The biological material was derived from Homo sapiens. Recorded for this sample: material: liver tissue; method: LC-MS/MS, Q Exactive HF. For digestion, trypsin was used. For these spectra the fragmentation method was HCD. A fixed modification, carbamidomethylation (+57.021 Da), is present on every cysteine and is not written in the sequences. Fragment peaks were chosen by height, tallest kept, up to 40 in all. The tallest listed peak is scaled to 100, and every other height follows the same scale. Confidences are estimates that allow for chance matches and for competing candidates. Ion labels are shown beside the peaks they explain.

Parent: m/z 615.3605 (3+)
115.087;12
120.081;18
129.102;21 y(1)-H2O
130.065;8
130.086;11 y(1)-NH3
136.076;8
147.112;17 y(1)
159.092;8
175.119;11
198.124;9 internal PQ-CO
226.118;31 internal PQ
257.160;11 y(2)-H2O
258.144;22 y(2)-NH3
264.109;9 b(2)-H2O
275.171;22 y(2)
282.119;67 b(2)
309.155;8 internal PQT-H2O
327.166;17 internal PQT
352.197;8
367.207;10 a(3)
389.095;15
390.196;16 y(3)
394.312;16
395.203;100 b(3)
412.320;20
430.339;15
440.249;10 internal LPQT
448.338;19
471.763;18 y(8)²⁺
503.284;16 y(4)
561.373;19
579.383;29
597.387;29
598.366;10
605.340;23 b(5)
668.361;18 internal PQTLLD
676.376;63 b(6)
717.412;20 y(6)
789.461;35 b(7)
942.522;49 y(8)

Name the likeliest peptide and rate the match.
(+43.01)-THLPLALLPQTLLDQK [very high]

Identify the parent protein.
Sulfotransferase 1A1 (SULT1A1, P50225), residues 107 to 122 (shared; other genes: 1).

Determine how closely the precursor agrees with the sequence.
theoretical_mz=615.3595; error=+1.6 ppm.